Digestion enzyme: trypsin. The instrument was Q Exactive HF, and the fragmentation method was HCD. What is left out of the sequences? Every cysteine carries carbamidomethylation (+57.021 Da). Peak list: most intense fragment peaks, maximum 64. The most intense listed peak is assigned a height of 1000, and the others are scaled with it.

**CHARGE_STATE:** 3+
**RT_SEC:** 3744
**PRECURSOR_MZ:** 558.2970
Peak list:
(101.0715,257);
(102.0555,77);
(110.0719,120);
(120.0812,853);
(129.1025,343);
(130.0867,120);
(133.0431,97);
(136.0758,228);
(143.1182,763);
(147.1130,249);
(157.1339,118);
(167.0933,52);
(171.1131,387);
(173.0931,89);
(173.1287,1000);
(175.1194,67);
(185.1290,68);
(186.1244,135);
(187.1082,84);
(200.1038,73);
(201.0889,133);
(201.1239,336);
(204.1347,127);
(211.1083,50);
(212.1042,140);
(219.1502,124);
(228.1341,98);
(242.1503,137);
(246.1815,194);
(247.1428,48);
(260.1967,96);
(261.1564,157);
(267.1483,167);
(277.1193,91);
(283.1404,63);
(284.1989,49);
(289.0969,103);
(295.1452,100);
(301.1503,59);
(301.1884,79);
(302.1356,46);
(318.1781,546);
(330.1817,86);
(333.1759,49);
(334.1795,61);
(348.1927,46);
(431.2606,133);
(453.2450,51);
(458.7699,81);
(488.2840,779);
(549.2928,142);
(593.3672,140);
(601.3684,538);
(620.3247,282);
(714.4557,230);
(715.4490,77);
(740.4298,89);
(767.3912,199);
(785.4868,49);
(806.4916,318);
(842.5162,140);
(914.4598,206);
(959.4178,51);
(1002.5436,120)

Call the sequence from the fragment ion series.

The precursor at m/z 558.2970 with charge 3+ has a neutral mass of 1671.869 Da.

y fragments, read from the C-terminus, starting with one water and one proton (19.018):
y1 147.1130: +128.0952 = K
y2 204.1347: +57.0217 = G
y3 261.1564: +57.0217 = G
y4 318.1781: +57.0217 = G
y5 431.2606: +113.0825 = L/I
y6 488.2840: +57.0234 = G
y7 601.3684: +113.0844 = L/I
y8 714.4557: +113.0873 = L/I
y9 785.4868: +71.0311 = A
y10 842.5162: +57.0294 = G
y11 1002.5436: +160.0274 = C(+57.02)
Remaining mass between the last y ion and MH+: 670.33 = an unread stretch

b series | from N-terminus | start H+ (1.007):
b2 171.1131: +170.1058 = a gap that could be A + V, or G + L/I
b3 242.1503: +71.0372 = A

Across the two ladders, b 242.1503 to the complement of y 1002.5436: 429.19 = an unread stretch

From these steps alone: <170.1058>A<429.19>CGALLGLGGGK. Read L as L or I.

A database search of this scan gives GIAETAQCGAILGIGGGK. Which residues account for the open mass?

170.1058: GI, 170.106 by calculation
429.19: ETAQ, 429.186 by calculation
Calculated mass 1671.861 Da; observed 1671.869 Da.

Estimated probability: 0.99
Ion assignments: y1 +K at 147.1130; y2 +G at 204.1347; y3 +G at 261.1564; y4 +G at 318.1781; y5 +I at 431.2606; y6 +G at 488.2840; y7 +L at 601.3684; y7^2+ at 301.1884; y8 +I at 714.4557; y9 +A at 785.4868; y10 +G at 842.5162; y11 +C at 1002.5436; b2 +GI at 171.1131; b3 +A at 242.1503; y1-18 at 129.1025; y1-17 at 130.0867; y2-18 at 186.1244; y2-17 at 187.1082; y4-17 at 301.1503; a2 at 143.1182; internal GIG at 228.1341; internal ILG at 284.1989; internal CGA at 289.0969; internal AET at 302.1356; Q immonium at 101.0715; E immonium at 102.0555; C(cam) immonium at 133.0431